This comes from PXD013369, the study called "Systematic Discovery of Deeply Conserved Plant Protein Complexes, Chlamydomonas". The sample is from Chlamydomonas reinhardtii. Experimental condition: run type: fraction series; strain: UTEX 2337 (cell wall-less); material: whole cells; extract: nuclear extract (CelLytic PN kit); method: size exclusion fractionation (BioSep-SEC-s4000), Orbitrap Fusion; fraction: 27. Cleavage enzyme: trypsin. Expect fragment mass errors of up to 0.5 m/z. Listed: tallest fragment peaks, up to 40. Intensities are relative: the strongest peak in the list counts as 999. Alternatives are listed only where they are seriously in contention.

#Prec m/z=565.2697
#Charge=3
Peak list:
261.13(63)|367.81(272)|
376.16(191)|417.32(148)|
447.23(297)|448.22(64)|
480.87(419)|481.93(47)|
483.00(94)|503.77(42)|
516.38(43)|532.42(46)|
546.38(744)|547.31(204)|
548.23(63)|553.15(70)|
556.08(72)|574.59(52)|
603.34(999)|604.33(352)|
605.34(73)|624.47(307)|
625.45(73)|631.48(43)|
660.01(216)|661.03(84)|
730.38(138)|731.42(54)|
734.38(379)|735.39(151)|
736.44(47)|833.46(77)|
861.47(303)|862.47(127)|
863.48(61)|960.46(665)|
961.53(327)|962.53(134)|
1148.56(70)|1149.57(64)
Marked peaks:
ion	m/z
y3	261.13
y4	376.16
y5	447.23
y7	603.34
y8	734.38
y8 2+	367.81
y9	833.46
y9 2+	417.32
y10 2+	483.00
y11 2+	532.42
b5	516.38
b6	631.48
b7	730.38
b8	861.47
b9	960.46
b9 2+	480.87
b11	1148.56
b12 2+	624.47
b13 2+	660.01
y6 or b10 2+	546.38
y5 isotope	448.22
y7 isotope	604.33
b7 isotope	731.42
y8 isotope	735.39
b8 isotope	862.47
b9 isotope	961.53
b11 isotope	1149.57
Sequence: VGDLMDVMVMGVADGGK
ID confidence: 99%
Formula: C70H120N18O24S3 | Calculated monoisotopic mass: 1692.7885 Da | Precursor mass error: -0.7 ppm | Explained intensity: 87% | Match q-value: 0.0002 | Measured neutral mass: 1692.787 Da | Order not fixed by the main ion series: V1-M5, G15-K17